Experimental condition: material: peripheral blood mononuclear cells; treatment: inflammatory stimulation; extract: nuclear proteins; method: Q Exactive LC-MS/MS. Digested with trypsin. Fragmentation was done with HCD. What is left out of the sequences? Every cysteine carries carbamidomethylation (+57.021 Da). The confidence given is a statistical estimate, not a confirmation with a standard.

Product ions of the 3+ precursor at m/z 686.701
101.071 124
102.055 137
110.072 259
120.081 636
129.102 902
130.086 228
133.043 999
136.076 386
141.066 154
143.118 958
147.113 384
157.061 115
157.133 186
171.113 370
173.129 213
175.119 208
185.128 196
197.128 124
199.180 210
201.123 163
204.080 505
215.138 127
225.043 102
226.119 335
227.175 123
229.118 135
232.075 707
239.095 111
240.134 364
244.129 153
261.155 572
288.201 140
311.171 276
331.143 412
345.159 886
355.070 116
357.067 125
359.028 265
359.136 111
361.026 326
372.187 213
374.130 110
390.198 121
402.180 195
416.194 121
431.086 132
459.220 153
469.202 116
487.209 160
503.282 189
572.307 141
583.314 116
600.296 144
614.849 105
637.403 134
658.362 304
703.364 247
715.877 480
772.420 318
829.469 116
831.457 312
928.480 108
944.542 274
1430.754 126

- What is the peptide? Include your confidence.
  AVCALLN[Deamidated]SGGGIIKAEIENK (very high, 99%)

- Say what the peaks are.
  102.055 -> E immonium, 129.102 -> y1-H2O, 130.086 -> y1-NH3, 133.043 -> C(cam) immonium, 143.118 -> a2, 147.113 -> y1, 171.113 -> b2, 244.129 -> y2-NH3, 261.155 -> y2, 331.143 -> b3, 345.159 -> internal CAL, 372.187 -> y3-H2O, 390.198 -> y3, 402.180 -> b4, 503.282 -> y4, 614.849 -> y12²⁺, 658.362 -> y13²⁺, 703.364 -> y6, 715.877 -> y14²⁺, 772.420 -> y15²⁺, 831.457 -> y7, 944.542 -> y8, 1430.754 -> y14

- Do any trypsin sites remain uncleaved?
  1 left uncut: after K14.

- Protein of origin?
  Schlafen family member 5 (SLFN5, Q08AF3), residues 46 to 65.

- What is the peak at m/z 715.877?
  The m/z 715.877 peak is y14²⁺, meaning the last 14 residues (NSGGGIIKAEIENK), charge 2+.

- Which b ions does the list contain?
  b2, b3 and b4.